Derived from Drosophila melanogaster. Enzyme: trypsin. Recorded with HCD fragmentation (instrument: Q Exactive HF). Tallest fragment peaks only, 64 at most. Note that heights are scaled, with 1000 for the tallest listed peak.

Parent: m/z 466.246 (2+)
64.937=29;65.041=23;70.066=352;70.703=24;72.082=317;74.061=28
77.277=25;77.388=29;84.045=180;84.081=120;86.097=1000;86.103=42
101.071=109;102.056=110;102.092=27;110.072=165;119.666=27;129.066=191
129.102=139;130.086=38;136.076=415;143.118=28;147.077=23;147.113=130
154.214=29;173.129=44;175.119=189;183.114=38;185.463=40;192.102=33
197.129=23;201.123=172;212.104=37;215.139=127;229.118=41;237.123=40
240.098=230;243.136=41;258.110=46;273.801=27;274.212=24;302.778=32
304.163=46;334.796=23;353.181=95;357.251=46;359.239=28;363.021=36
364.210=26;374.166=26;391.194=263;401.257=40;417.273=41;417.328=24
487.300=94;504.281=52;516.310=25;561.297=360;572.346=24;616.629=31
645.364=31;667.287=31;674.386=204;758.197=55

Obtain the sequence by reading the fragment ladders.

The precursor has m/z 466.246 and charge 2+, which gives a neutral mass of 930.477 Da.

Reading the y ions from the C-terminus, with water plus a proton (19.018) as the start:
y1 175.119: +156.101 = R
y2 304.163: +129.044 = E
y3 391.194: +87.031 = S
y4 504.281: +113.087 = L/I
y5 561.297: +57.016 = G
y6 674.386: +113.089 = L/I
What remains between the final y ion and the whole peptide (MH+)? 257.10 = perhaps A + W, or C(+57.02) + P, or E + Q (order unknown)

Sequence with mass gaps: {257.10}LGLSER. Leu and Ile weigh the same, so both are written L.

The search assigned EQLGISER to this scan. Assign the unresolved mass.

The gap of 257.10 is EQ, calculated 257.101.
Total: 930.477 Da calculated, 930.477 Da from the precursor.

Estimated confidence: very high, 99%
Fragment matches: imm E-H2O (84.045), imm L/I (86.097), imm Q (101.071), a1 (102.056), internal IS-CO (173.129), y1 (175.119), internal IS-H2O (183.114), internal IS (201.123), b2-H2O (240.098), b2 (258.110), y2 (304.163), b3-H2O (353.181), y3-NH3 (374.166), y3 (391.194), y4 (504.281), y5 (561.297), y6 (674.386)